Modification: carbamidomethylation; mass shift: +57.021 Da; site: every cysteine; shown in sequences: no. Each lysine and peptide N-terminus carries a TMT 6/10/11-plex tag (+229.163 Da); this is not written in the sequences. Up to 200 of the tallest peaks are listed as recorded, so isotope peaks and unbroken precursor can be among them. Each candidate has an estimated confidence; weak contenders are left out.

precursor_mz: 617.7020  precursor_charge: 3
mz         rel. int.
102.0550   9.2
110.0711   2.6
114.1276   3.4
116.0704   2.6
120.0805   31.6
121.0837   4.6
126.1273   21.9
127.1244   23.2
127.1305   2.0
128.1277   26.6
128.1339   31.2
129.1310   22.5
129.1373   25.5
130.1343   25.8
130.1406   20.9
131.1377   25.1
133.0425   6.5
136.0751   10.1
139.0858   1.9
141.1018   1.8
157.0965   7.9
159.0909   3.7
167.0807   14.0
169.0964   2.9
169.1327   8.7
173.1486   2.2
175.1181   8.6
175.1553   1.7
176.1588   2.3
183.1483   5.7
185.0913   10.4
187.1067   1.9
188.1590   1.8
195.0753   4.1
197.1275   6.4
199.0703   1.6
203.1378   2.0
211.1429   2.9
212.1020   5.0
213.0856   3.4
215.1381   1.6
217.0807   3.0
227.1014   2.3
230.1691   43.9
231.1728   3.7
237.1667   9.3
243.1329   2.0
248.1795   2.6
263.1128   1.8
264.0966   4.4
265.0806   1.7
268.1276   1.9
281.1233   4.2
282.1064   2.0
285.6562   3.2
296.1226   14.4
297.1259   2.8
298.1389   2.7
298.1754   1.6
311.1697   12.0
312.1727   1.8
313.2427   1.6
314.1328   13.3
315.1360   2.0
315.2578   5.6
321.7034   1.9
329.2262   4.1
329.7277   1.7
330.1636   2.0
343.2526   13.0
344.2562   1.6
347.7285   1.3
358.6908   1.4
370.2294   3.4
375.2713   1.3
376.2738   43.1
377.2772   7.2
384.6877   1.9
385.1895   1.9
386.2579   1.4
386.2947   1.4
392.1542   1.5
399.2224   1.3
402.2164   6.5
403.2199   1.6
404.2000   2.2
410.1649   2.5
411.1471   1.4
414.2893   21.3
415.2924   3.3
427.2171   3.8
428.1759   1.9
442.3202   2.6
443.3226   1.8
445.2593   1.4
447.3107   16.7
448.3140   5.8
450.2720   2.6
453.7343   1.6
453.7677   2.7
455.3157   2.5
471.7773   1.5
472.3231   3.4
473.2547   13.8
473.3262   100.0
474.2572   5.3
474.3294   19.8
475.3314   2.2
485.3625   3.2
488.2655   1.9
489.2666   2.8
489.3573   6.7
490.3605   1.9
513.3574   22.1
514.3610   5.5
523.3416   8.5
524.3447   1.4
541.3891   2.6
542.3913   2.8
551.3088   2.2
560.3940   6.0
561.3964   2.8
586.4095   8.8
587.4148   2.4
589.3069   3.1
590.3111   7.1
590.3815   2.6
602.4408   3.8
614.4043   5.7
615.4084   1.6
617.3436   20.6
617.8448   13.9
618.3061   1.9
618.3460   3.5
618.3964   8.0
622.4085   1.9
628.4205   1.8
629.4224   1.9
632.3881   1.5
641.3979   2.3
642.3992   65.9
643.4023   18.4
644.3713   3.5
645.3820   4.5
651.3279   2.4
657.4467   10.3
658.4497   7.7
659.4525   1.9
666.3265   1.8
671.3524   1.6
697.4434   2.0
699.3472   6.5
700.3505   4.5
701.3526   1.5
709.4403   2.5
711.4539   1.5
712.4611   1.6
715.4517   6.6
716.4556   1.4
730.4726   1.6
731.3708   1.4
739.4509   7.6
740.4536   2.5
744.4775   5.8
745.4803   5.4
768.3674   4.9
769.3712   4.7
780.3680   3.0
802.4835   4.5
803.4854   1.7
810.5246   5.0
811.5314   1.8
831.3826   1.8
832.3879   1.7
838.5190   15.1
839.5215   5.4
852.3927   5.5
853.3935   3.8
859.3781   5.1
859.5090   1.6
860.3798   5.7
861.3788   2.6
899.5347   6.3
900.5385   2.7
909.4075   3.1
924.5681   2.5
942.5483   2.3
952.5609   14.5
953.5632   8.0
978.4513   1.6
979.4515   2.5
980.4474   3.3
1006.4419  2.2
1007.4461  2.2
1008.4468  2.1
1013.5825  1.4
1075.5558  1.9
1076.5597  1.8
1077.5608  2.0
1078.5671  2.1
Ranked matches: {"IAVEPVNPSELPK": 0.99}
Modifications: only the fixed ones
Formula: C79[13C]8H145N17[15N]2O24
Calculated monoisotopic mass: 1850.0919 Da
Explained intensity: 65%
From protein: 116 kDa U5 small nuclear ribonucleoprotein component (Eftud2, O08810)
Species: Mus musculus
Measured neutral mass: 1850.084 Da
Peaks accounted for:
376.2738	y1 +K
473.3262	y2 +P
237.1667	y2++
586.4095	y3 +L
715.4517	y4 +E
802.4835	y5 +S
899.5347	y6 +P
450.2720	y6++
1013.5825	y7 +N
343.2526	b1 +I
414.2893	b2 +A
513.3574	b3 +V
642.3992	b4 +E
739.4509	b5 +P
838.5190	b6 +V
952.5609	b7 +N
455.3157	y2-H2O
697.4434	y4-H2O
315.2578	a1
386.2947	a2
485.3625	a3
614.4043	a4
711.4539	a5
810.5246	a6
924.5681	a7
157.0965	int. PS-CO
167.0807	int. PS-H2O
169.1327	int. PV-CO
183.1483	int. LP-CO
185.0913	int. PS
197.1275	int. PV
199.0703	int. SE-H2O
211.1429	int. LP
212.1020	int. NP
215.1381	int. EL-CO
217.0807	int. SE
227.1014	int. EP
243.1329	int. EL
296.1226	int. PSE-H2O
311.1697	int. PVN
314.1328	int. PSE
330.1636	int. SEL
427.2171	int. PSEL
428.1759	int. NPSE
102.0550	immonium E
230.1691	whole tag
126.1273	reporter
127.1244	reporter
127.1305	reporter
128.1277	reporter
128.1339	reporter
129.1310	reporter
129.1373	reporter
130.1343	reporter
130.1406	reporter
131.1377	reporter
231.1728	whole tag iso1
297.1259	int. PSE-H2O iso1
312.1727	int. PVN iso1
315.1360	int. PSE iso1
344.2562	b1 iso1
377.2772	y1 iso1
415.2924	b2 iso1
474.3294	y2 iso1
475.3314	y2 iso2
514.3610	b3 iso1
587.4148	y3 iso1
615.4084	a4 iso1
643.4023	b4 iso1
716.4556	y4 iso1
740.4536	b5 iso1
803.4854	y5 iso1
811.5314	a6 iso1
839.5215	b6 iso1
900.5385	y6 iso1
953.5632	b7 iso1

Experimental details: Sample species: Mus musculus. Recorded for this sample: material: CD4+ T cell blasts; extract: streptavidin affinity purification; mixed: p110δ-AviTag vs control pull-down, unstimulated vs TCR-stimulated. enzyme=trypsin. How were the spectra acquired? On Q Exactive Plus, using HCD.